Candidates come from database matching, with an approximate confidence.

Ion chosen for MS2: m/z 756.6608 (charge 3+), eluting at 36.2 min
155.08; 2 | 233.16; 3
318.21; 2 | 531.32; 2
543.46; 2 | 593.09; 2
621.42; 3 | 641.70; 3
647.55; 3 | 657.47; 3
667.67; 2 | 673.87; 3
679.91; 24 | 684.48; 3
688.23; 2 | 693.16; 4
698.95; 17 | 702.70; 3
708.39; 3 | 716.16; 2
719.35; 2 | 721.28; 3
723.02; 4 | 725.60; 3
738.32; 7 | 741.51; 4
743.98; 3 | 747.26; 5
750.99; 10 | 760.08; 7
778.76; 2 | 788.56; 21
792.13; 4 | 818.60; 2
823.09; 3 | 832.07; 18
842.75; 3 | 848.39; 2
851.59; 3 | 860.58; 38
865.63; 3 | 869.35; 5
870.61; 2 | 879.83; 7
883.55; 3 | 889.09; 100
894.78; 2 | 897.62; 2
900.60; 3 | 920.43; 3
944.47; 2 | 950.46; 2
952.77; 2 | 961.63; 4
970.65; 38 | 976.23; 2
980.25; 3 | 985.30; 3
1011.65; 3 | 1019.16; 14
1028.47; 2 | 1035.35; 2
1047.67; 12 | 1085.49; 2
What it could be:
- SSGPYGGSGGGYGGSGSGSSYGGGRR | highly likely
Formula: C91H134N32O37
Matched intensity: 65%
Taxon: Pogona vitticeps
Measured neutral mass: 2266.961 Da
Order not fixed by the main ion series: G10-Y12, G13-R26
Fragment annotation: 889.09 -> y21++ | 860.58 -> y20++ | 970.65 -> y22++ | 679.91 -> y23+++ | 788.56 -> y18++ | 832.07 -> y19++ | 698.95 -> y24+++ | 1019.16 -> y23++ | 1047.67 -> y24++ or b25++ | 760.08 -> y17++ | 621.42 -> y14++

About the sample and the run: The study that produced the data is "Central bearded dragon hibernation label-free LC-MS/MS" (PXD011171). Species of origin: Pogona vitticeps. Proteolysis: trypsin. Instrument used: Orbitrap Fusion Lumos. Fragment masses are of low resolution, good to about 0.5 m/z.